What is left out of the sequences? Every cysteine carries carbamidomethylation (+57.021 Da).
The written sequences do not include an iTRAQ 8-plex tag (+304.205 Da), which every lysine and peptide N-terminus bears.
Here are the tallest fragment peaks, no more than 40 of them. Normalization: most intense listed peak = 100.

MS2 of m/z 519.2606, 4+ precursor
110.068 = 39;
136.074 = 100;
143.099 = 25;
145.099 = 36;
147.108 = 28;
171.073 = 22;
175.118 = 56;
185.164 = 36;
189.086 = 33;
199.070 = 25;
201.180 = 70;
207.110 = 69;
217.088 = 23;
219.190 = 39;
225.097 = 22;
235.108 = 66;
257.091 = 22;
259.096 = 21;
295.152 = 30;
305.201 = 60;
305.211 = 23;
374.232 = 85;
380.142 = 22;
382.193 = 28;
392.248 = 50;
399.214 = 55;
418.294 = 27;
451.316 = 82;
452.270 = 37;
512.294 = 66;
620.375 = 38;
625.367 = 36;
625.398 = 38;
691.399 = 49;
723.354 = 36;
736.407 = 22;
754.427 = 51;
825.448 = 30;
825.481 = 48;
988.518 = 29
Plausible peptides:
#1 SESDFSEYAELISHR (99%)
Calculated mass: 2072.9958 Da
Error: +8.4 ppm
Explained intensity: 36%
Backbone bonds with an ion: 9 of 14
Protein: Eukaryotic translation initiation factor 3 subunit J (Ahy_B05g074405, A0A444YYT7)
Precursor neutral mass: 2073.013 Da
Order not shown by the fragments: E2-D4, F5-E7, S13-H14
Peak annotations: {"136.07": "immonium Y", "175.12": "y1", "295.15": "y2-NH3", "305.21": "tag ion", "380.14": "int. SEY", "392.25": "b1", "399.21": "y3", "512.29": "y4", "625.37": "y5", "723.35": "b4", "736.41": "y6-H2O", "754.43": "y6", "825.45": "y7", "988.52": "y8"}

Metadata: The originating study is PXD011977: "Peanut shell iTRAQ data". The sample was prepared from Arachis hypogaea. Sample details: run type: fraction series; material: shell; extract: high-pH reversed-phase peptide fraction; itraq channels: mixed treatment conditions. For digestion, trypsin was used. The mass spectrometer was TripleTOF 5600.